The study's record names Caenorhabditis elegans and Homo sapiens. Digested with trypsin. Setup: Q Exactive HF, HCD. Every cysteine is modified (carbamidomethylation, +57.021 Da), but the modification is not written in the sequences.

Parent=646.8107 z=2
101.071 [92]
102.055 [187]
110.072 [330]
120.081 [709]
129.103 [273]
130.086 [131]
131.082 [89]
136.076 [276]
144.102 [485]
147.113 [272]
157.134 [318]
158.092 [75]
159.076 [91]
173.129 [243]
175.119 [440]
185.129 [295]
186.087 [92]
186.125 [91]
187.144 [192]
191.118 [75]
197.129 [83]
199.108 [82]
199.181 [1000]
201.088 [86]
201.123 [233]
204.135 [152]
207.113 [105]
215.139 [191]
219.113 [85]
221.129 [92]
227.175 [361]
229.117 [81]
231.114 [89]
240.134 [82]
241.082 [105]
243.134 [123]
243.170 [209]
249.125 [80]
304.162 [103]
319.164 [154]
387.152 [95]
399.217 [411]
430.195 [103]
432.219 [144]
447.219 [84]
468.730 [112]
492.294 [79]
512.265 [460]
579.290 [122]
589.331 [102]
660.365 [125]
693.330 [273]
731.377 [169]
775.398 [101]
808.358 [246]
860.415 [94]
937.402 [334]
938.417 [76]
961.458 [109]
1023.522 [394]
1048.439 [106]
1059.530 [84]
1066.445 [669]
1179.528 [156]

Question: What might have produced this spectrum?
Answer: {"LLEEDNFQER": 0.99}

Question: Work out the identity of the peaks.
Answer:
175.119,y1
304.162,y2
432.219,y3
579.290,y4
693.330,y5
808.358,y6
937.402,y7
1066.445,y8
1179.528,y9
227.175,b2
158.092,y1-17
1048.439,y8-18
199.181,a2
101.071,imm Q
102.055,imm E
120.081,imm F